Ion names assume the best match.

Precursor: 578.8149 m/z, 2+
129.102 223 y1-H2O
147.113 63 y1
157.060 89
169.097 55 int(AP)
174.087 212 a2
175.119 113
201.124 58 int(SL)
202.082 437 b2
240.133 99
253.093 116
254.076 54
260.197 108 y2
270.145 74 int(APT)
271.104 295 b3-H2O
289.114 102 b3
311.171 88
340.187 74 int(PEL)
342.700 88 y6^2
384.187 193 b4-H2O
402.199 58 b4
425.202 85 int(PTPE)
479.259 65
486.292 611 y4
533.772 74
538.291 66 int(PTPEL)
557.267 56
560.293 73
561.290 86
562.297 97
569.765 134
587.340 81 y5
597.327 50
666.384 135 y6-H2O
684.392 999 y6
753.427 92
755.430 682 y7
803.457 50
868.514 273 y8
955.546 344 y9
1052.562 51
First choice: NSSLAPTPELK
Chance of being right: 99%
PTMs: none
Molecular formula: C50H85N13O18
Theoretical neutral mass: 1155.6136 Da
Mass error: +1.5 ppm
Share of listed intensity explained: 79%
Bond coverage: 8 of 10
Taxon: Akkermansia muciniphila
Precursor neutral mass: 1155.615 Da
Stretches of unproven order: N1-S2, P8-E9

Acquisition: This one is from Akkermansia muciniphila ATCC BAA-835. Digestion protease: trypsin. The measurements used Orbitrap Exploris 480 as the mass spectrometer and HCD for fragmentation.